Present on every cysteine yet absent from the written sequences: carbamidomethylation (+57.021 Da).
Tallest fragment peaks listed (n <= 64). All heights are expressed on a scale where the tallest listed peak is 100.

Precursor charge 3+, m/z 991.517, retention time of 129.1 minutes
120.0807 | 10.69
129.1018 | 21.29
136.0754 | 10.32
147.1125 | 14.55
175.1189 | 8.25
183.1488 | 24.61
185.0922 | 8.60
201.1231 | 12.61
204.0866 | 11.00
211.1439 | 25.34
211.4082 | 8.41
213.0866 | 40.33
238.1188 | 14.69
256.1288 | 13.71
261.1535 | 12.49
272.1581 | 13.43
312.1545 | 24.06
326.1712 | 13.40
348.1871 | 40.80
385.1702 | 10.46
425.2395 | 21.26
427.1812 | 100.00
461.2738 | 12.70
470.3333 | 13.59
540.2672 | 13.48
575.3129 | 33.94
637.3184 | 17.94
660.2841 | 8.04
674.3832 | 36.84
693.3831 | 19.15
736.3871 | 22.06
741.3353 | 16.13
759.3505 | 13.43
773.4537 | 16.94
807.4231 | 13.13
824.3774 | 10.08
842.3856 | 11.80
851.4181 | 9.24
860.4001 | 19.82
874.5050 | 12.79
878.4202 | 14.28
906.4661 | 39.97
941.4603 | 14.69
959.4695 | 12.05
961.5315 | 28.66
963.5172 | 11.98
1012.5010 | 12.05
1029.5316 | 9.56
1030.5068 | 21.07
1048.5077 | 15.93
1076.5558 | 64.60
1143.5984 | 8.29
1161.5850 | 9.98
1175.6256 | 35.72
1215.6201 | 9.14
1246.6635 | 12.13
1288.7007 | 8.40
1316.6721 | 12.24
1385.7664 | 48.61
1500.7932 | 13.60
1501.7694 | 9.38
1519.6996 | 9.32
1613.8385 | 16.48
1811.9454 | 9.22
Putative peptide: ATTESTSVTVAIPDVDPLVDSTVVNISNK
Probability: 0.99
Not ruled out: n/a
PTMs: none | Chemical formula: C127H214N32O49 | Explained intensity: 76% | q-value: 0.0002 | Measured neutral mass: 2971.529 Da | Residues the ladder does not order: A1-T9, V10-A11, P13-V15
Annotated peaks:
y1-H2O 129.1018
y1 147.1125
internal IP-CO 183.1488
internal PD-CO 185.0922
internal VT 201.1231
internal IP 211.1439
internal PD 213.0866
b3-H2O 256.1288
y2 261.1535
internal TVA 272.1581
internal PDV 312.1545
internal IPD 326.1712
y3 348.1871
b4-H2O 385.1702
internal IPDV 425.2395
internal PDVD 427.1812
y4 461.2738
y5 575.3129
internal PDVDPL 637.3184
b7-H2O 660.2841
y6 674.3832
y13^2+ 693.3831
b8-H2O 759.3505
y7 773.4537
b9-H2O 860.4001
y8 874.5050
b9 878.4202
y17^2+ 906.4661
b10-H2O 959.4695
y9 961.5315
b11-H2O 1030.5068
b11 1048.5077
y10 1076.5558
b12-H2O 1143.5984
b12 1161.5850
y11 1175.6256
y12 1288.7007
y13 1385.7664
y14 1500.7932
y17 1811.9454

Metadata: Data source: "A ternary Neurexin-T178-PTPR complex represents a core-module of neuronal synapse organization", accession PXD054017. Organisms in this study: Mus musculus and Rattus norvegicus. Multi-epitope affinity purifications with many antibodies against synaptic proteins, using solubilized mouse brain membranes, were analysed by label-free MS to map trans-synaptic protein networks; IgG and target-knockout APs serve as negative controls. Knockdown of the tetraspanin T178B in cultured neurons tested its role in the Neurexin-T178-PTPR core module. Sample conditions: material: brain membrane fraction; treatment: none (input membranes); method: Q Exactive HF-X, HCD top25. Digested with trypsin. Tandem mass spectra were obtained by HCD.